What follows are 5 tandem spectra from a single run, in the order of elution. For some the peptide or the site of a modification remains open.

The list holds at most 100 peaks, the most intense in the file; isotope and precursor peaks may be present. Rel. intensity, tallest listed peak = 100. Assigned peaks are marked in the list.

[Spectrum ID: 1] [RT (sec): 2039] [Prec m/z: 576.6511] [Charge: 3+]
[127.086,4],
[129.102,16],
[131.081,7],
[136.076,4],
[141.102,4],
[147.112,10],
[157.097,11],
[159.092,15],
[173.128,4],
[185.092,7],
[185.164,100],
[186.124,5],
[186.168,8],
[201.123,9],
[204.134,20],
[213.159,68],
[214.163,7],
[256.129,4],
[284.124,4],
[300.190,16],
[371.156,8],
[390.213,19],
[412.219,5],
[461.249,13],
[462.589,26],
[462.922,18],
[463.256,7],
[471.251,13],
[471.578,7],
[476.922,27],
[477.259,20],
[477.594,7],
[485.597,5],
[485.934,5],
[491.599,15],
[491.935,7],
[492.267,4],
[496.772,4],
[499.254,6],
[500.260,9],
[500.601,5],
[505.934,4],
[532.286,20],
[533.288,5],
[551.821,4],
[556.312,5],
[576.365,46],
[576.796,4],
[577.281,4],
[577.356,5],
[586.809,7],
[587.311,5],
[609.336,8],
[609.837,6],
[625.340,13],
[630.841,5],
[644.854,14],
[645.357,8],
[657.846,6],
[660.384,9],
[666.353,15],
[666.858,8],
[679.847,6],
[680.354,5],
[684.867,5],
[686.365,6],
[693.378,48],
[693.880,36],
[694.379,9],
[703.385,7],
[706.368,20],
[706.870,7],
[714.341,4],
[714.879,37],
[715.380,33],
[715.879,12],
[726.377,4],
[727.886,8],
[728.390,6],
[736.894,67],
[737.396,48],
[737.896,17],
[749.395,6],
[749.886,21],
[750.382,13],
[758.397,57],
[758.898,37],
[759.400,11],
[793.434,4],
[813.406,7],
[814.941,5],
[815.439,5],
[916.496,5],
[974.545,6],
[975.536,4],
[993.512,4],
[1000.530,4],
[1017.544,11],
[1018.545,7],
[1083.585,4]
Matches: unidentified

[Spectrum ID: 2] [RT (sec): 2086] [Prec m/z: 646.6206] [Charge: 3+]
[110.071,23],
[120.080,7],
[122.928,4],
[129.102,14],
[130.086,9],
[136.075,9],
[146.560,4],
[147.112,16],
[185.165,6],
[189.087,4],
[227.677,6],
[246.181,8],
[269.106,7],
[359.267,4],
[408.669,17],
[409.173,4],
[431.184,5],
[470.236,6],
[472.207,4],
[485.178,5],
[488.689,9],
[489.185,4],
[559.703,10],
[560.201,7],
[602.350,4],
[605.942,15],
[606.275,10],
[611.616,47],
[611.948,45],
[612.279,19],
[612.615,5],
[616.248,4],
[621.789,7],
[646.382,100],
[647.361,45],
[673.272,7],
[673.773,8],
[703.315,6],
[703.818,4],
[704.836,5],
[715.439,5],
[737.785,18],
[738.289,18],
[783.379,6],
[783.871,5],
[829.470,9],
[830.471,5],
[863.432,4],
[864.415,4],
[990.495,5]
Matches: not identified

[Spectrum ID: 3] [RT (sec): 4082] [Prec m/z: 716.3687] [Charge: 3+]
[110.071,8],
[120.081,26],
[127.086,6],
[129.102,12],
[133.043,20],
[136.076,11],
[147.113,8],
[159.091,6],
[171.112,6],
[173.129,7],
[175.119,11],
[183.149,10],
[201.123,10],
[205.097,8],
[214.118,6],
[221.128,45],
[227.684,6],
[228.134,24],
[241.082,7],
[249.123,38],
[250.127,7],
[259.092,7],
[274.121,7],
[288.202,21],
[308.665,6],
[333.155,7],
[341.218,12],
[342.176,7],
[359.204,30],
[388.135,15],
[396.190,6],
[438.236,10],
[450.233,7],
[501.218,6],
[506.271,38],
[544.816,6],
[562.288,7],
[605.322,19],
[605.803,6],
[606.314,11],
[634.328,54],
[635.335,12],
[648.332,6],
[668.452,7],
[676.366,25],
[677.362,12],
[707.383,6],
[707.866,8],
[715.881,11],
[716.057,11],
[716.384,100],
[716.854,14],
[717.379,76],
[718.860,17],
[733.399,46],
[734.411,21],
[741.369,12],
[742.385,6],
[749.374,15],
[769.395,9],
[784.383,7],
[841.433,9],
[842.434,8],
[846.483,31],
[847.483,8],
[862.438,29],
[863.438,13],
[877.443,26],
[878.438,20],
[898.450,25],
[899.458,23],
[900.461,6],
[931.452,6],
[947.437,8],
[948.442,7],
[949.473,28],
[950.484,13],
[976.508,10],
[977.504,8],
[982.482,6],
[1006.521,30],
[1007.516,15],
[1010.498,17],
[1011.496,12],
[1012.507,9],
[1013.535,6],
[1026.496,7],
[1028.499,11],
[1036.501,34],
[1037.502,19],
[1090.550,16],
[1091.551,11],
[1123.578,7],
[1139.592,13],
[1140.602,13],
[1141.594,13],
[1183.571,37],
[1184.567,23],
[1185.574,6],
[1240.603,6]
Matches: no reliable match

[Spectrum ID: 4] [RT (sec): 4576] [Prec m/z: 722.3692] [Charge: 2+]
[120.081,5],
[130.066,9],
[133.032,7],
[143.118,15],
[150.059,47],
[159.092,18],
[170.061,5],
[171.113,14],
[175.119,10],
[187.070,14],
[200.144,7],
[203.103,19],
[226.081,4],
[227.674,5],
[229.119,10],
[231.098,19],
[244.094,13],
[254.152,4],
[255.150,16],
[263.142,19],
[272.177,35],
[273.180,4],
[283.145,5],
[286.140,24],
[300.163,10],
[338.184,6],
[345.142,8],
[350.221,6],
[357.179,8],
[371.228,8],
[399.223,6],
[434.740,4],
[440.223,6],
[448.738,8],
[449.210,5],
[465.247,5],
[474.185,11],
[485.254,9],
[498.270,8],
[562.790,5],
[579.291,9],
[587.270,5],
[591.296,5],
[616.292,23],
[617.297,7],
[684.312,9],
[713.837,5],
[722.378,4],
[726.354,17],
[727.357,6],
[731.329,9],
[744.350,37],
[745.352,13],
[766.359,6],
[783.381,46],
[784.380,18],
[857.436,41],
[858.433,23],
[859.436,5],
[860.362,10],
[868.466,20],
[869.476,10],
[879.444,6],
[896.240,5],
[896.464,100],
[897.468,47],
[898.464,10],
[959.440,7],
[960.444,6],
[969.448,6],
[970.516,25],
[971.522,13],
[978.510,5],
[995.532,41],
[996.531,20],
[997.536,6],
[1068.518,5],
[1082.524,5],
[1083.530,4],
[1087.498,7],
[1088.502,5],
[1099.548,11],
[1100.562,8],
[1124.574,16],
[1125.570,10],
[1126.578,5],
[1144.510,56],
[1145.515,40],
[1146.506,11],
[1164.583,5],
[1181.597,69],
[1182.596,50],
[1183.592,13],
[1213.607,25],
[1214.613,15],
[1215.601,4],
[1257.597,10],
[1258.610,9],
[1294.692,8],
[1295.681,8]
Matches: unidentified

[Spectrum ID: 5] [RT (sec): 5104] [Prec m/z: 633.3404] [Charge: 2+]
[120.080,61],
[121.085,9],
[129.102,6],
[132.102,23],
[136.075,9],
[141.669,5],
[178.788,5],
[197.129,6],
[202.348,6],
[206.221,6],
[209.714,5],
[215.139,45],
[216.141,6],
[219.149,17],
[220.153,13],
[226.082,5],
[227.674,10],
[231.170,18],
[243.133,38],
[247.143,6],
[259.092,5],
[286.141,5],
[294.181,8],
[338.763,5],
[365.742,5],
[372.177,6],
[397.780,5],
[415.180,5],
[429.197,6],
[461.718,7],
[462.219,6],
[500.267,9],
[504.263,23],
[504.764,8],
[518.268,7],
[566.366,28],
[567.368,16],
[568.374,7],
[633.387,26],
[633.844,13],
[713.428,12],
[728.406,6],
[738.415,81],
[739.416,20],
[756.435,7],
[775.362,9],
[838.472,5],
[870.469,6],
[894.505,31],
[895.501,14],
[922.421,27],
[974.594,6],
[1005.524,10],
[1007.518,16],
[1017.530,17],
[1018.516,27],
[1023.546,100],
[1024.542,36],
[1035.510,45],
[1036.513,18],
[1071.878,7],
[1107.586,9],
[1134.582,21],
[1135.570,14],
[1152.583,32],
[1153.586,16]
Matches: no peptide assigned

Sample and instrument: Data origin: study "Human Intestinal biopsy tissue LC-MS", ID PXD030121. The biological source of the sample is Homo sapiens. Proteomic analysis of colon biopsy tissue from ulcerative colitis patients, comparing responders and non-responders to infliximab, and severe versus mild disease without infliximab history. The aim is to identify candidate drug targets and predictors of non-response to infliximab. Sample details: material: colon biopsy tissue; clinical group: severe ulcerative colitis; treatment: none (no infliximab history). Peptides were generated by digestion with trypsin. Recorded with HCD fragmentation (instrument: Orbitrap Exploris 480).